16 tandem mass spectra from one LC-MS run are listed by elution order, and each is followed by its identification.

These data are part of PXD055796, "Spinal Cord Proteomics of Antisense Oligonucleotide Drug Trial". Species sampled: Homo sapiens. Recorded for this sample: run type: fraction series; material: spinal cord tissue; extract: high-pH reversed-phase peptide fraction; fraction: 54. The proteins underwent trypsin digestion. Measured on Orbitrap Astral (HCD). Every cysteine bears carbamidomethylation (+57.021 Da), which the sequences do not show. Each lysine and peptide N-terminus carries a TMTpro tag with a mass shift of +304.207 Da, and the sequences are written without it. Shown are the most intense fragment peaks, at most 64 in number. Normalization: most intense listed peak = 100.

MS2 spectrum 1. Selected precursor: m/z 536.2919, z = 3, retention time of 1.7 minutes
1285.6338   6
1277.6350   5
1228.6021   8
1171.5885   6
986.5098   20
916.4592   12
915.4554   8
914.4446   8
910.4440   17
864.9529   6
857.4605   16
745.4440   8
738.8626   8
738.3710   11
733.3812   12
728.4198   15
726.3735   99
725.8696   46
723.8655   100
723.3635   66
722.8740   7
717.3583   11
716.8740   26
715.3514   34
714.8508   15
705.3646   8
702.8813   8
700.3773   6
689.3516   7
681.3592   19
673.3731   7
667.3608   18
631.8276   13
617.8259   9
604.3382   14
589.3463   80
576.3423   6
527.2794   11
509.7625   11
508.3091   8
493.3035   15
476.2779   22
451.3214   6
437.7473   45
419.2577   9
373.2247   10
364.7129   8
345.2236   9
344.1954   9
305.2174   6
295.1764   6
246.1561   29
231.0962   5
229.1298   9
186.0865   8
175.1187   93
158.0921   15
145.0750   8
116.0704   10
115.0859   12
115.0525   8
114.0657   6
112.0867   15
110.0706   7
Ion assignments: 112.0867 imm(R-NH3); 158.0921 y1-NH3; 175.1187 y1; 186.0865 int GQ; 229.1298 y2-NH3; 246.1561 y2; 295.1764 y5^2; 344.1954 int PFV; 345.2236 y3; 364.7129 y6-NH3^2; 373.2247 y6^2; 419.2577 b2; 437.7473 y7^2; 476.2779 b3; 509.7625 b7^2; 576.3423 a4; 589.3463 y5; 604.3382 b4; 631.8276 b9^2; 681.3592 b10^2; 716.8740 b11^2; 728.4198 y6-NH3; 733.3812 b5; 745.4440 y6; 857.4605 y7-NH3; 986.5098 y8-NH3; 1171.5885 y10-NH3; 1228.6021 y11-NH3
Assignment: GGGQEERPFVAR (very strong, 99%)
Elemental formula: C63[13C]7H112N20[15N]2O21; Cleavages seen: 9 of 11; Precursor neutral mass: 1605.854 Da

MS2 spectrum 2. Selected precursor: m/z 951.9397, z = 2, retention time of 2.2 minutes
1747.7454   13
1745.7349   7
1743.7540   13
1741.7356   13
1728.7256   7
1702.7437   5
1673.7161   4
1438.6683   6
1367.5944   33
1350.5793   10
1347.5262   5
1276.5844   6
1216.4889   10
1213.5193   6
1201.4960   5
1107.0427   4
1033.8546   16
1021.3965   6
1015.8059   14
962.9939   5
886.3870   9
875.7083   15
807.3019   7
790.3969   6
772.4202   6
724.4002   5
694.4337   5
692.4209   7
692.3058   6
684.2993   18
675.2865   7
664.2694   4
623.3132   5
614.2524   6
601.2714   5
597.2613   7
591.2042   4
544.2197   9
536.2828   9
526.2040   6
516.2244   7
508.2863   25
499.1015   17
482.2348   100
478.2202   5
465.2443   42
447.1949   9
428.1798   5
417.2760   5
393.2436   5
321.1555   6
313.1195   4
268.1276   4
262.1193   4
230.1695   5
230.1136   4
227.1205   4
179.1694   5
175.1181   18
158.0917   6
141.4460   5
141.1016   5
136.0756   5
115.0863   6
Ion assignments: 136.0756 imm(Y); 158.0917 y1-NH3; 175.1181 y1; 321.1555 y2-NH3; 465.2443 b1; 482.2348 y4; 508.2863 a2; 516.2244 int CQNL; 536.2828 b2; 544.2197 int PGTCQ; 597.2613 y5; 684.2993 y12^2; 1213.5193 y10; 1350.5793 y12-NH3; 1367.5944 y12
Assignment: CAPGTCQNLDGSYR (strong, 90%)
Elemental formula: C71[13C]7H124N22[15N]2O27S2; Cleavages seen: 6 of 13; Precursor neutral mass: 1901.865 Da

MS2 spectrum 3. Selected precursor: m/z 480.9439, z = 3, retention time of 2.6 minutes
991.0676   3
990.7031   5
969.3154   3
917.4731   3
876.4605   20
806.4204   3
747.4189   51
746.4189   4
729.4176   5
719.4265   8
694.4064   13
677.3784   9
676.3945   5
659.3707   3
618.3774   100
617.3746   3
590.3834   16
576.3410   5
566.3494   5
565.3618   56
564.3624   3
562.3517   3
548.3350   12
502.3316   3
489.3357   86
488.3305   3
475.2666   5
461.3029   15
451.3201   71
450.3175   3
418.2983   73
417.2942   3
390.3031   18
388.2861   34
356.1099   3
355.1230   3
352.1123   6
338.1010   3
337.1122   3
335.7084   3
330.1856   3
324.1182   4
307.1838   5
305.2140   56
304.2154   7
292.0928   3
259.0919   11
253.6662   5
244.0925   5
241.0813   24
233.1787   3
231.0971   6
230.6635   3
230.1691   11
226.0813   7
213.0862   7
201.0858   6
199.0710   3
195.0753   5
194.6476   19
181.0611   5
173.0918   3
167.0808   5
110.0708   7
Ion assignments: 173.0918 int AE-CO; 201.0858 int AE; 226.0813 int EN-H2O; 231.0971 int EE-CO; 241.0813 int EE-H2O; 244.0925 int EN; 259.0919 int EE; 305.2140 whole tag; 390.3031 a1; 418.2983 b1; 451.3201 y1; 475.2666 p-NH3^3; 489.3357 b2; 548.3350 y2-NH3; 565.3618 y2; 590.3834 a3; 618.3774 b3; 676.3945 y3-H2O; 677.3784 y3-NH3; 694.4064 y3; 719.4265 a4; 747.4189 b4; 806.4204 y4-NH3; 876.4605 b5
Assignment: LAEEENK (very strong, 99%)
Elemental formula: C50[13C]14H107N11[15N]4O21; Cleavages seen: 6 of 6; Precursor neutral mass: 1439.810 Da

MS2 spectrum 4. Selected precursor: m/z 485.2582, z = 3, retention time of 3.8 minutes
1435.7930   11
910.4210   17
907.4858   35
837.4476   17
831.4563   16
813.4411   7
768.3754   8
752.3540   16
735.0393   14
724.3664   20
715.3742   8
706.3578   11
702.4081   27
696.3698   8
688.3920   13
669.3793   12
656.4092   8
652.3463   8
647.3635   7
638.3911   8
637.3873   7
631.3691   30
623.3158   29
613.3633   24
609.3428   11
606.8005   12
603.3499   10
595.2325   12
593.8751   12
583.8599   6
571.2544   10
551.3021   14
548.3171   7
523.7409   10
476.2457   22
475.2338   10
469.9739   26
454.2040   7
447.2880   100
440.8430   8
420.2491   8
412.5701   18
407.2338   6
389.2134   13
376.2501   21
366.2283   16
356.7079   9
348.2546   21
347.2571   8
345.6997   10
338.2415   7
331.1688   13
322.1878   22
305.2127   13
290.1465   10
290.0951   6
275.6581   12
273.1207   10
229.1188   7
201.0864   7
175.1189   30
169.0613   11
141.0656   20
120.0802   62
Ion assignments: 120.0802 imm(F); 175.1189 y1; 201.0864 int AE; 273.1207 y2-NH3; 290.1465 y2; 305.2127 whole tag; 348.2546 a1; 376.2501 b1; 389.2134 y3; 447.2880 b2; 476.2457 y4; 613.3633 b4-H2O; 623.3158 y5; 631.3691 b4; 702.4081 b5; 752.3540 y6; 813.4411 b6-H2O; 831.4563 b6; 910.4210 y8
Assignment: AAPSAEFSVDR (very strong, 99%)
Elemental formula: C57[13C]7H101N15[15N]2O21; Cleavages seen: 10 of 10; Precursor neutral mass: 1452.753 Da

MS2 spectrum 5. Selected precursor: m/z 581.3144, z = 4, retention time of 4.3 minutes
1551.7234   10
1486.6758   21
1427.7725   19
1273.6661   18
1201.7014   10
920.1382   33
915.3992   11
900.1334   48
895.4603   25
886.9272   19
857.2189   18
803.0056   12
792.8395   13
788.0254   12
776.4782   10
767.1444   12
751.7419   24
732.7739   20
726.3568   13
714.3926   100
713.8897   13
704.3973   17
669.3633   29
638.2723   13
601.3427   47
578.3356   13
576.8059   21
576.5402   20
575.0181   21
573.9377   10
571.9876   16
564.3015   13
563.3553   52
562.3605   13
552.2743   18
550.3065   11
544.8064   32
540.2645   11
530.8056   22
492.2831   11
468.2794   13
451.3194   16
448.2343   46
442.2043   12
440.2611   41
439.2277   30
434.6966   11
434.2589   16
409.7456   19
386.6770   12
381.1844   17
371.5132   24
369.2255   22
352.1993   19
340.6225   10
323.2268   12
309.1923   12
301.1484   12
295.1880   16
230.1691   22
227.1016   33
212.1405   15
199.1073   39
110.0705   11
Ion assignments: 295.1880 b2^2; 301.1484 int TQA; 352.1993 y3-NH3; 369.2255 y3; 439.2277 y8-H2O^2; 440.2611 y4; 448.2343 y8^2; 492.2831 b6-H2O^2; 544.8064 b7^2; 552.2743 y10-H2O^2; 576.8059 p-H2O^4; 601.3427 b8^2; 669.3633 y6; 704.3973 b3; 714.3926 b10^2; 895.4603 y8; 1201.7014 b8; 1427.7725 b10
Assignment: RQDLPSSLPEPETQAPPR (strong, 90%)
Elemental formula: C94[13C]7H165N27[15N]2O33; Cleavages seen: 8 of 17; Precursor neutral mass: 2321.228 Da

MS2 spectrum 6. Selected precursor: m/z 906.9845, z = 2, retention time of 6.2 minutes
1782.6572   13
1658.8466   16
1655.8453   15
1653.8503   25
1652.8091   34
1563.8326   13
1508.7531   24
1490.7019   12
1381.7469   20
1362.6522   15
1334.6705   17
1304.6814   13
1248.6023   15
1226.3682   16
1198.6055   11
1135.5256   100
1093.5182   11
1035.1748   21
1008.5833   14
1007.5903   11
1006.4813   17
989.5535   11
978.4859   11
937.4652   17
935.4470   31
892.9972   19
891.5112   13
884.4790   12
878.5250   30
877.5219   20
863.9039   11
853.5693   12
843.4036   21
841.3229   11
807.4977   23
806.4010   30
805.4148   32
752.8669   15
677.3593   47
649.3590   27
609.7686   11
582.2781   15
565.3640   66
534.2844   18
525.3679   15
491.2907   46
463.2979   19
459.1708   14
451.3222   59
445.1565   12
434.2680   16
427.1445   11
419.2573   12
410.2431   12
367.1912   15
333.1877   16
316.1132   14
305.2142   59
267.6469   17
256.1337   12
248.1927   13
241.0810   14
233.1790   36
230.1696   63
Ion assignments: 305.2142 whole tag; 316.1132 int GEE; 445.1565 int GEEE; 451.3222 y1; 459.1708 int EEEA; 463.2979 a1; 491.2907 b1; 565.3640 y2; 649.3590 a3; 677.3593 b3; 806.4010 b4; 807.4977 y4; 878.5250 y5; 935.4470 b5; 978.4859 a6; 989.5535 y6-H2O; 1006.4813 b6; 1135.5256 b7; 1248.6023 b8; 1304.6814 y9-H2O; 1362.6522 b9
Assignment: WGEEEAELNK (very strong, 99%)
Elemental formula: C68[13C]14H127N15[15N]4O26; Cleavages seen: 8 of 9; Precursor neutral mass: 1811.954 Da

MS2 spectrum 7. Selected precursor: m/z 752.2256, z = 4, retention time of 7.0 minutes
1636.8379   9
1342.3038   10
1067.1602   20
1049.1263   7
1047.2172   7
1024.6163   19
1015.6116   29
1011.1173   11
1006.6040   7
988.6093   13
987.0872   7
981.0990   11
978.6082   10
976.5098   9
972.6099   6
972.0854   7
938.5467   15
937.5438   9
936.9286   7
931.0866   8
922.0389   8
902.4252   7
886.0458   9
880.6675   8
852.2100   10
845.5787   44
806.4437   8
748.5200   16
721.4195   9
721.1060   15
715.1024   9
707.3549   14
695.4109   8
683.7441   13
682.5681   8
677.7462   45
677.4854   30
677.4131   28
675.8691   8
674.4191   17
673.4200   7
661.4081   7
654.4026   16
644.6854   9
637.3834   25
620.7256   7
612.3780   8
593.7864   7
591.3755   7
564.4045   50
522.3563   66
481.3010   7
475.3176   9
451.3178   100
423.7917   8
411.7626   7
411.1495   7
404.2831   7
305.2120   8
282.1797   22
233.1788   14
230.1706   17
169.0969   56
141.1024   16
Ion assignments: 282.1797 int IPA; 305.2120 whole tag; 404.2831 b1; 411.7626 b5^2; 451.3178 y1; 475.3176 b2; 481.3010 b6-NH3^2; 564.4045 y2; 612.3780 b3; 620.7256 b12^3; 654.4026 b13^3; 677.4854 y3; 721.1060 b15^3; 748.5200 y4; 845.5787 y5; 886.0458 b11-H2O^2; 972.0854 b13-H2O^2; 978.6082 b6; 981.0990 b13^2; 1015.6116 b14-H2O^2; 1024.6163 b14^2
Assignment: VAHPIRPKPPSATSIPAILK (very strong, 99%)
Elemental formula: C121[13C]21H240N30[15N]6O33; Cleavages seen: 13 of 19; Precursor neutral mass: 3004.873 Da

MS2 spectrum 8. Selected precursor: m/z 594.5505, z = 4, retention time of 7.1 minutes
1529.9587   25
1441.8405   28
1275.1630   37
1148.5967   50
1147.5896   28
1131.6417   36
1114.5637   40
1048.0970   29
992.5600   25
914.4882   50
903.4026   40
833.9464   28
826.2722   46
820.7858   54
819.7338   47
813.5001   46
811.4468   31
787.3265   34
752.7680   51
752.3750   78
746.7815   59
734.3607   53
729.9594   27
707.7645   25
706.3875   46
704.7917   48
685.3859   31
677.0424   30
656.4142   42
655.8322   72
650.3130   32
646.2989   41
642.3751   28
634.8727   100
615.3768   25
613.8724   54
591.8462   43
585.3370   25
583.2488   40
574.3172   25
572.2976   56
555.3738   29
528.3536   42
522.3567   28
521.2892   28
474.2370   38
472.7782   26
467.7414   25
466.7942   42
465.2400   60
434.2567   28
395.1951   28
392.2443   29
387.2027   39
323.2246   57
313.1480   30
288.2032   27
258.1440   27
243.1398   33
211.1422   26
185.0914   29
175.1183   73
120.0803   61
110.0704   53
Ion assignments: 175.1183 y1; 387.2027 y3; 392.2443 b1; 521.2892 b2; 646.2989 y5; 734.3607 b5-H2O; 752.3750 b5; 903.4026 y7; 1147.5896 b9-H2O; 1148.5967 b9-NH3
Assignment: SEGSSVNLSPPLEQCVPDR (strong, 90%)
Elemental formula: C93[13C]7H164N26[15N]2O36S; Cleavages seen: 7 of 18; Precursor neutral mass: 2374.173 Da

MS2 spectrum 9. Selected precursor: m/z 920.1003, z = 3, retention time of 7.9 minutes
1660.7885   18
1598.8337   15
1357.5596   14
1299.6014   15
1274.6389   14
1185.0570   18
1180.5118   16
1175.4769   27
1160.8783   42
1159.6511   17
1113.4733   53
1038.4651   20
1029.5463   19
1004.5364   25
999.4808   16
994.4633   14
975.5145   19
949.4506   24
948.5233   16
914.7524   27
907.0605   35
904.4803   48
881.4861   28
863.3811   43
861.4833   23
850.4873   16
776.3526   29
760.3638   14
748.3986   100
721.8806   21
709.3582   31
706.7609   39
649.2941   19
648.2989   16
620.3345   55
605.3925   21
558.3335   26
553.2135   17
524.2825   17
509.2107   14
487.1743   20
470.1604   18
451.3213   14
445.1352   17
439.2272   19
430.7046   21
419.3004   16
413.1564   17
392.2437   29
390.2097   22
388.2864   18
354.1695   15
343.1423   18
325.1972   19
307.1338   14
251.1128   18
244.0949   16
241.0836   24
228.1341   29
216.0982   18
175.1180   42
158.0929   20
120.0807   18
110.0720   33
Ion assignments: 158.0929 y1-NH3; 175.1180 y1; 244.0949 int GAD; 390.2097 y3; 620.3345 b2; 648.2989 y5; 748.3986 b3; 776.3526 y6; 861.4833 b4; 863.3811 y7; 975.5145 b5; 1029.5463 b6-NH3; 1113.4733 y9; 1159.6511 b7
Assignment: WEQINALGADNEYSSQEESQR (very strong, 99%)
Elemental formula: C110[13C]7H177N31[15N]2O44; Cleavages seen: 11 of 20; Precursor neutral mass: 2757.279 Da

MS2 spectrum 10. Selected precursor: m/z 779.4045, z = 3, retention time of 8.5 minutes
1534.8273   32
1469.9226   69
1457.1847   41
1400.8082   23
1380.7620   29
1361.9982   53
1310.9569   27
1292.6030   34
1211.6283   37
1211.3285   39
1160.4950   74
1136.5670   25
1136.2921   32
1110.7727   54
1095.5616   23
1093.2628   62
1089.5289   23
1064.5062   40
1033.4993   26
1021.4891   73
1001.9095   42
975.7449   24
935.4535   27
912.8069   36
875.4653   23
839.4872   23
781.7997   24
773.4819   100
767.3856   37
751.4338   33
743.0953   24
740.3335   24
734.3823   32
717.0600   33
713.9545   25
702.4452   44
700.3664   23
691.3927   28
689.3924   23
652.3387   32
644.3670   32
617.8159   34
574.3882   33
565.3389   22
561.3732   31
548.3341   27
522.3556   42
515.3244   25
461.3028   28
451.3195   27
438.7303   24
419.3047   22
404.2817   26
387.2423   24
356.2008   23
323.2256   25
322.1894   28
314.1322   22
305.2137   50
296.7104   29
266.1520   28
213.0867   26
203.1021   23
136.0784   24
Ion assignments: 305.2137 whole tag; 404.2817 b1; 574.3882 b3; 652.3387 y6; 702.4452 b4; 773.4819 b5; 935.4535 y9; 1064.5062 y10
Assignment: VAVQAIAADEEAPDYGSGIR (strong, 90%)
Elemental formula: C95[13C]7H163N25[15N]2O35; Cleavages seen: 7 of 19; Precursor neutral mass: 2335.192 Da

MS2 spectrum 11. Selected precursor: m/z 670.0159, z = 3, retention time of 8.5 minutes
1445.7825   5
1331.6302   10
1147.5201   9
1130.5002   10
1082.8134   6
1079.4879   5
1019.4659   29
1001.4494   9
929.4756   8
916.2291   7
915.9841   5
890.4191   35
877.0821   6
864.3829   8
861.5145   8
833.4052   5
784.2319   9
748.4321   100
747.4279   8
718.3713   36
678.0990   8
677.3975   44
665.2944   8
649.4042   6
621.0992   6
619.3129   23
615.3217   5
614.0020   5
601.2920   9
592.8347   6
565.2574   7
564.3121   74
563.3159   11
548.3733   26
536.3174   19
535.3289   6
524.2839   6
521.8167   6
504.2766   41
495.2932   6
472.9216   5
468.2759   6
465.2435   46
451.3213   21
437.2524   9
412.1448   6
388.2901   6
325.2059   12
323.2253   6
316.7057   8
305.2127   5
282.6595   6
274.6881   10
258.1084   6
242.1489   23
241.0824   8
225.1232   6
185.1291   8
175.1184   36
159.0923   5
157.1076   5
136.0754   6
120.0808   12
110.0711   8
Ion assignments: 157.1076 y1-H2O; 175.1184 y1; 185.1291 int IA; 242.1489 int LQ; 258.1084 int QE; 305.2127 whole tag; 437.2524 a1; 465.2435 b1; 504.2766 y4; 536.3174 a2; 564.3121 b2; 565.2574 y10-H2O^2; 601.2920 y5-H2O; 649.4042 a3; 677.3975 b3; 718.3713 y6; 748.4321 b4; 833.4052 y7; 861.5145 b5; 890.4191 y8; 1001.4494 y9-H2O; 1019.4659 y9; 1130.5002 y10-NH3; 1147.5201 y10; 1331.6302 y12
Assignment: CVIALQEGDVDTLDR (very strong, 99%)
Elemental formula: C78[13C]7H143N21[15N]2O30S; Cleavages seen: 11 of 14; Precursor neutral mass: 2007.026 Da

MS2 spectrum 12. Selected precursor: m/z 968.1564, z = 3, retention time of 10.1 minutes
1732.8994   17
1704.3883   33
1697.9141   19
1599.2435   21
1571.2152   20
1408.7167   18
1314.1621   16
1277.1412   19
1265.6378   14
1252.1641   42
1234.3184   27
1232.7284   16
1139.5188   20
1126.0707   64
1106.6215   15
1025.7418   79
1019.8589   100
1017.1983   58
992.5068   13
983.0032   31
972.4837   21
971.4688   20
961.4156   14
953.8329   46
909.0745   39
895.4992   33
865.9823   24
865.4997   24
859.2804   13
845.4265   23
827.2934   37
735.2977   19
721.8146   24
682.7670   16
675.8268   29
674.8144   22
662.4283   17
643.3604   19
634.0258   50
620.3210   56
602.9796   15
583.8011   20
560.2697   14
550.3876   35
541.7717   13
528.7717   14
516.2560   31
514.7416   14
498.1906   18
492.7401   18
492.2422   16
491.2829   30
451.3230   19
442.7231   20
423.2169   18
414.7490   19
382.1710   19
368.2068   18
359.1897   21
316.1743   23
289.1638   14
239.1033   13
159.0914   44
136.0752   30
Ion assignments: 136.0752 imm(Y); 159.0914 imm(W); 451.3230 y1; 491.2829 b2; 550.3876 y2; 620.3210 b3; 845.4265 b5; 895.4992 y5
Assignment: ADEPQWSLYPSDSQVSEEVK (strong, 90%)
Elemental formula: C116[13C]14H198N26[15N]4O44; Cleavages seen: 6 of 19; Precursor neutral mass: 2901.447 Da

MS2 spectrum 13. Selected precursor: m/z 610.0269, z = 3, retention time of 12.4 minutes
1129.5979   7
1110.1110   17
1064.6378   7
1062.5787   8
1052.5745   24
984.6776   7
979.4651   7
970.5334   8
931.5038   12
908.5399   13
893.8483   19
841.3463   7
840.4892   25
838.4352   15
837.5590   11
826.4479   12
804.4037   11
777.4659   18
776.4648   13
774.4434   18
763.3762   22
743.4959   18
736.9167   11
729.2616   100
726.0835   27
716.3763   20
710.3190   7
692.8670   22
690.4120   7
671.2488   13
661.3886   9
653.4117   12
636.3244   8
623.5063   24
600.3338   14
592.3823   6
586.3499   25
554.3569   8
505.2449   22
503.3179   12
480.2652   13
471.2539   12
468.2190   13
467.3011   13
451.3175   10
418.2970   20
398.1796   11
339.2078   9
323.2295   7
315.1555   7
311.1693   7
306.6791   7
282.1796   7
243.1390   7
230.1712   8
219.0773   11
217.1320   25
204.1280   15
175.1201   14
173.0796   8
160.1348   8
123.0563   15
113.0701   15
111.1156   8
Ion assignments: 418.2970 b1; 451.3175 y1; 776.4648 b4; 826.4479 y4
Assignment: IMINILQSCK (strong, 90%)
Elemental formula: C68[13C]14H144N16[15N]4O21S2; Cleavages seen: 4 of 9; Precursor neutral mass: 1827.059 Da

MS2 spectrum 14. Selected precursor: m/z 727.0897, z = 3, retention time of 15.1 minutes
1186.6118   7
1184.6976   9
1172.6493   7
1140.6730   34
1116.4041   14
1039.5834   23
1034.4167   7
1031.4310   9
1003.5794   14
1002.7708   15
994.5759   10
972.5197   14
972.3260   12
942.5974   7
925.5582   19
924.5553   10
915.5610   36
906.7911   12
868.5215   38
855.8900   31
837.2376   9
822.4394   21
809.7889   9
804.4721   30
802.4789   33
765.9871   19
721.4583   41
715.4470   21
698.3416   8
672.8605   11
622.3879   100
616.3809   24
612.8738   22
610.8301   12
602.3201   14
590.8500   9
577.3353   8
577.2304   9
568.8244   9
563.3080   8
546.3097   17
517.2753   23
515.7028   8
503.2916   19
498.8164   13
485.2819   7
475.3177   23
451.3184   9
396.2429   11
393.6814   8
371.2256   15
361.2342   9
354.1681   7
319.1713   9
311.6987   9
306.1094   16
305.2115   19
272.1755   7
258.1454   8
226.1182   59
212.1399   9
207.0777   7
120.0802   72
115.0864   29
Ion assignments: 120.0802 imm(F); 226.1182 int PQ; 258.1454 int LGS; 305.2115 whole tag; 319.1713 y3; 371.2256 int SVIA; 475.3177 b2; 485.2819 y5-H2O; 503.2916 y5; 616.3809 y6; 622.3879 b3; 715.4470 y7; 721.4583 b4; 802.4789 y8; 868.5215 b5; 915.5610 y9; 925.5582 b6; 1039.5834 b7; 1140.6730 y11
Assignment: GIFVFGNPQLSVIALGSR (very strong, 99%)
Elemental formula: C95[13C]7H164N24[15N]2O26; Cleavages seen: 12 of 17; Precursor neutral mass: 2178.247 Da

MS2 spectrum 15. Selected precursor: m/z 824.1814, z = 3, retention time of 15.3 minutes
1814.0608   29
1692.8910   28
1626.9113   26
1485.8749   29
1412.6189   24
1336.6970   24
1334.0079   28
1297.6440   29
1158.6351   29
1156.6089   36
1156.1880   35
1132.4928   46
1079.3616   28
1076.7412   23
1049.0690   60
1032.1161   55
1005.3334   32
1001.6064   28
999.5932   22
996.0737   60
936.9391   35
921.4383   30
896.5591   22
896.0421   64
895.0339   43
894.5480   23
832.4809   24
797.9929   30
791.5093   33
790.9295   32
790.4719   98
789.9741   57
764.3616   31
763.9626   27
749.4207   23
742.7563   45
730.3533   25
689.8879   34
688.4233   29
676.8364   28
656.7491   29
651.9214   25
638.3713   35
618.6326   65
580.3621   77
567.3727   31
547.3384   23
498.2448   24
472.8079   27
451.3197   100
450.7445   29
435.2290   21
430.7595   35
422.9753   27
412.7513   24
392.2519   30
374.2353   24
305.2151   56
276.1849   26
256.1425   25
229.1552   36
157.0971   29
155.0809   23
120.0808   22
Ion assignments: 120.0808 imm(F); 305.2151 whole tag; 451.3197 y1; 567.3727 b4^2; 580.3621 y2; 790.4719 b8^2; 896.5591 b10^2; 1001.6064 b12-H2O^2
Assignment: LKPWGLFEVLVEK (strong, 90%)
Elemental formula: C101[13C]21H195N19[15N]6O27; Cleavages seen: 5 of 12; Precursor neutral mass: 2469.522 Da

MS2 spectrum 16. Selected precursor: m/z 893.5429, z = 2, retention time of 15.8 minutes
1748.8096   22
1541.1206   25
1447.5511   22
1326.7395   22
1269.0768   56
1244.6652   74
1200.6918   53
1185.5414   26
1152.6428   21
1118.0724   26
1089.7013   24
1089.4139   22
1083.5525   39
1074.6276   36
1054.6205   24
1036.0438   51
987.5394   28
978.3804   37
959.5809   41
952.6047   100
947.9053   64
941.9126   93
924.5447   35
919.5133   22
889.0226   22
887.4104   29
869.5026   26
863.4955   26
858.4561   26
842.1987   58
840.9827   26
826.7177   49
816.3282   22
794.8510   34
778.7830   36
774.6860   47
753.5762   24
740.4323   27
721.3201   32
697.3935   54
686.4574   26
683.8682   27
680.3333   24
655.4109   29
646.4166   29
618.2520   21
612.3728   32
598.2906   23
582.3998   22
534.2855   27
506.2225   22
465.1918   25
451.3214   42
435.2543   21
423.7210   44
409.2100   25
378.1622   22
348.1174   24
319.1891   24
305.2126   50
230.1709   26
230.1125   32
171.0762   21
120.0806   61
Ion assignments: 120.0806 imm(F); 305.2126 whole tag; 451.3214 y1; 646.4166 b3; 655.4109 y3; 919.5133 b5
Assignment: ILDLCVLFGK (strong, 90%)
Elemental formula: C71[13C]14H142N14[15N]4O20S; Cleavages seen: 4 of 9; Precursor neutral mass: 1785.071 Da